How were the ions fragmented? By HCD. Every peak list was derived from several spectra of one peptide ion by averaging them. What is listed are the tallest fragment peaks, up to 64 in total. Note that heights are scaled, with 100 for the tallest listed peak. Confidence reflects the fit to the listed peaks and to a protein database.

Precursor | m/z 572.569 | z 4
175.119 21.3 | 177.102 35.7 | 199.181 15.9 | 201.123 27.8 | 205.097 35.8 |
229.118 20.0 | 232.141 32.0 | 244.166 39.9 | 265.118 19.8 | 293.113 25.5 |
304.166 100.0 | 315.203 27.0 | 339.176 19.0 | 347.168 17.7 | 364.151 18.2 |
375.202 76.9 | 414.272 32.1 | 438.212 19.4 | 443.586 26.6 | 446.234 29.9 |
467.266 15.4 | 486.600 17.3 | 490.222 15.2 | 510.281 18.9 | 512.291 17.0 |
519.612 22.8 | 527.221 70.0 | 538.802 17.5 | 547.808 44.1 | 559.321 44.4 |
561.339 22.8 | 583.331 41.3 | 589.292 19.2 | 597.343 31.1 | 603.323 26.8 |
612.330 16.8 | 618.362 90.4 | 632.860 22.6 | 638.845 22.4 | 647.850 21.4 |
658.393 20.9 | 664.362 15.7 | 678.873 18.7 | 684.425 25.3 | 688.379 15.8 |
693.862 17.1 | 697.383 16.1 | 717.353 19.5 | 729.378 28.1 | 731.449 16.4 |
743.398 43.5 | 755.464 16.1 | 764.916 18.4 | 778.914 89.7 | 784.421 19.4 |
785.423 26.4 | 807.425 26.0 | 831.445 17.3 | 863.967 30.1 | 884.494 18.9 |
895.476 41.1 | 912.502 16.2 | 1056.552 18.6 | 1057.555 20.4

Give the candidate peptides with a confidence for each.
ASAHASRTLKAVYEAIGFVAKP (firm)

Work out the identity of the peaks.
244.166 [y2], 315.203 [y3], 414.272 [y4], 561.339 [y5], 618.362 [y6], 731.449 [y7], 438.212 [b5], 895.476 [b9], 512.291 [b10++], 547.808 [b11++], 597.343 [b12++], 678.873 [b13++], 743.398 [b14++], 778.914 [b15++], 519.612 [b15+++], 863.967 [b17++], 688.379 [y13-NH3++], 538.802 [b11-H2O++], 304.166 [int GFV], 364.151 [int YEA], 375.202 [int GFVA]

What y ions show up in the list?
y2, y3, y4, y5, y6 and y7.

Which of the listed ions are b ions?
b5, b9, b10, b11, b12, b13, b14, b15 and b17.

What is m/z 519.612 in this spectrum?
At m/z 519.612: b15+++, corresponding to the first 15 residues (ASAHASRTLKAVYEA), charge 3+.